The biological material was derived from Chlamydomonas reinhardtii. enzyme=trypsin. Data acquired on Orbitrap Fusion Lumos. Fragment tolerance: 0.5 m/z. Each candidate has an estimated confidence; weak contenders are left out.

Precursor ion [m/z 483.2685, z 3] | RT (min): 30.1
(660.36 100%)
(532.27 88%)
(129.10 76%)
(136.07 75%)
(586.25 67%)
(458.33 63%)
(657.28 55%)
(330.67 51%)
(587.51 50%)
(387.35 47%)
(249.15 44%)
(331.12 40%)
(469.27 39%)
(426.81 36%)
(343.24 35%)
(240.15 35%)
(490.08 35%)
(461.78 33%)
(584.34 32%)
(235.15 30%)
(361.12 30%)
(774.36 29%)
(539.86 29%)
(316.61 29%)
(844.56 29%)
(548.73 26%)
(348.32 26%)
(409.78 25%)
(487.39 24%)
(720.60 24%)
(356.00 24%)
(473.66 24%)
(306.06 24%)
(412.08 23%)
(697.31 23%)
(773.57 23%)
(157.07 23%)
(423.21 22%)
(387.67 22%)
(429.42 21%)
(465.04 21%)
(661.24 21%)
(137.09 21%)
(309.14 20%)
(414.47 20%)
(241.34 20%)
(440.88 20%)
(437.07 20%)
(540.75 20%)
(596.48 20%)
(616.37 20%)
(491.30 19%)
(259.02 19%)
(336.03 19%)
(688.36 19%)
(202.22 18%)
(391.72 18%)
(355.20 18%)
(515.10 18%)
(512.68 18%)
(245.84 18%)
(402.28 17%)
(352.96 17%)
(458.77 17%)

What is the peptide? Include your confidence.
  QQLYAALKELDR | confident

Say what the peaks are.
202.22 y3++; 532.27 y4; 660.36 y5; 330.67 y5++; 773.57 y6; 387.35 y6++; 844.56 y7; 423.21 y7++; 458.33 y8++; 306.06 y8+++; 539.86 y9++; 596.48 y10++; 440.88 y11+++; 157.07 y1-H2O; 136.07 Y immonium; 661.24 y5 isotope

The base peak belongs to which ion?
The peak at m/z 660.36 comes from y5, that is, the last 5 residues (KELDR), charge 1+.